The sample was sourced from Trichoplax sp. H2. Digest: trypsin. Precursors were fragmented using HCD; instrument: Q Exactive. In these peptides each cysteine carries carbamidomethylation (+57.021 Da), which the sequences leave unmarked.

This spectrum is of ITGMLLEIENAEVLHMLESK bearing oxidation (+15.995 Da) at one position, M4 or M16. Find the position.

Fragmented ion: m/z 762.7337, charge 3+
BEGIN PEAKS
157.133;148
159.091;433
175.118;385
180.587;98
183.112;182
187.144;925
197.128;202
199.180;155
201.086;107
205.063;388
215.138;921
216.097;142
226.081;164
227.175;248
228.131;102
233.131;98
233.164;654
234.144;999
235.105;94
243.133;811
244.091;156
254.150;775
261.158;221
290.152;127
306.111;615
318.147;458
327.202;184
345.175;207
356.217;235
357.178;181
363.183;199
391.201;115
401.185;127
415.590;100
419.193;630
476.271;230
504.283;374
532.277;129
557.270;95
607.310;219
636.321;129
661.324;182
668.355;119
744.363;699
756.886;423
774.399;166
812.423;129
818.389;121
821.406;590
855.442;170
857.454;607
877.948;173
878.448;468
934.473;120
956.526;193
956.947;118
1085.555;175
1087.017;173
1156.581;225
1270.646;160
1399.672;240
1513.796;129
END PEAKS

Placement on M4 fits b4 at 419.193, y6 at 744.363 and y7 at 857.454; placement on M16 does not. Position of the modification: M4. Written out: ITGM(+15.99)LLEIENAEVLHMLESK.

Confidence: 90%
Ions assigned:
| m/z | ion |
|---|---|
| 234.144 | y2 |
| 187.144 | a2 |
| 215.138 | b2 |
| 243.133 | LE internal |
| 254.150 | b3-H2O |
| 744.363 | y6 |
| 419.193 | b4 |
| 306.111 | TGM(+15.99) internal |
| 857.454 | y7 |
| 821.406 | y14++ |
| 318.147 | GM(+15.99)L internal |
| 756.886 | y13++ |
| 205.063 | GM(+15.99) internal |
| 504.283 | a5 |
| 227.175 | LL internal |
| 1399.672 | y12 |
| 356.217 | LLE internal |
| 476.271 | y4 |
| 1156.581 | y10 |
| 607.310 | y5 |
| 345.175 | y3-H2O |
| 197.128 | b2-H2O |
| 363.183 | y3 |
| 956.526 | y8 |
| 1085.555 | y9 |
| 877.948 | y15++ |
| 774.399 | b7 |
| 226.081 | EN-H2O internal |
| 1270.646 | y11 |
| 244.091 | EN internal |
| 199.180 | LL-CO internal |
| 216.097 | EN-CO internal |
| 532.277 | b5 |
| 401.185 | b4-H2O |
| 934.473 | y16++ |
| 391.201 | a4 |
| 201.086 | AE internal |